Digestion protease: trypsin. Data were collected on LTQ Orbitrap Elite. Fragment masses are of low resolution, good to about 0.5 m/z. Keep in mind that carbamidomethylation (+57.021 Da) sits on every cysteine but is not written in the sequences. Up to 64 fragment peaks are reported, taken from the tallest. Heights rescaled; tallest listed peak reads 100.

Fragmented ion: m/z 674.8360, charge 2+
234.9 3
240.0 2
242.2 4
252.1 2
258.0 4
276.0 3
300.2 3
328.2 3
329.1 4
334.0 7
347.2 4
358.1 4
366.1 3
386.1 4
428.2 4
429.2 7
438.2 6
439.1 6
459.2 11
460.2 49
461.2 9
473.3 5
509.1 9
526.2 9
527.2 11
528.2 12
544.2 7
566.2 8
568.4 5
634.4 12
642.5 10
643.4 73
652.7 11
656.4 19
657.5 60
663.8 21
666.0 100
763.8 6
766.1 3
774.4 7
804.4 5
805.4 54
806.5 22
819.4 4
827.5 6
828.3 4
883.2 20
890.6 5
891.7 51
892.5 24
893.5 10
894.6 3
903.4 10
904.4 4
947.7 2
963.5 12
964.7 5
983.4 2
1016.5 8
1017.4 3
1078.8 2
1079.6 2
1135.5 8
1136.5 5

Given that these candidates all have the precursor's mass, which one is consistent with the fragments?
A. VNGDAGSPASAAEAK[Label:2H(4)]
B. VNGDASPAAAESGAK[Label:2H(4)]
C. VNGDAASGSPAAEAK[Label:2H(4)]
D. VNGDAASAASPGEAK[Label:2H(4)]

Final answer: B, VNGDASPAAAESGAK[Label:2H(4)]. Matched b and y ion counts: 6 for A, 11 for B, 7 for C and 8 for D.

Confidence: 0.99
Fragment assignments:
358.1: a4
366.1: y4
386.1: b4
429.2: a5
526.2: b6-H2O
527.2: b6-NH3
544.2: b6
566.2: y6
568.4: y13^2
666.0: parent-H2O^2
805.4: y9
806.5: y9+i
963.5: y11
983.4: b11
1135.5: y13
1136.5: y13+i